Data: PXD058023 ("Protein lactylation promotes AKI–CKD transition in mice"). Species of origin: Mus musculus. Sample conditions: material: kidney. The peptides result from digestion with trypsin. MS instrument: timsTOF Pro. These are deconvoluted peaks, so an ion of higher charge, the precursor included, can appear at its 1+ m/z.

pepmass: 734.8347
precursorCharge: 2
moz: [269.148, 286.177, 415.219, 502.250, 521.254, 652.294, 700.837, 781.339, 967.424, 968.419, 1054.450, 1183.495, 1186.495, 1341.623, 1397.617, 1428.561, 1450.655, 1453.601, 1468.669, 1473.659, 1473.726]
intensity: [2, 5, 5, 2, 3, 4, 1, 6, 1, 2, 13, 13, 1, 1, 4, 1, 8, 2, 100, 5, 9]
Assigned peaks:
  1468.669 parent
  1183.495 y10
  1054.450 y9
  781.339 y7
  286.177 b2
  415.219 b3
  652.294 y6
  1397.617 y11
  521.254 y5
  502.250 b4
  269.148 b2-NH3
  967.424 y8
Candidates:
1) AK[hydroxyisobutyryl]ESWEMSSAEK: 0.90
Molecular formula: C62H97N15O24S
Theoretical neutral mass: 1467.6552 Da
Bond coverage: 7 of 11
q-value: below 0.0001
Protein: Peptidyl-prolyl cis-trans isomerase FKBP4 (Fkbp4, P30416)
Protein positions: 255-266
Species: Mus musculus
Neutral mass: 1467.655 Da
Order not fixed by the main ion series: S8-K12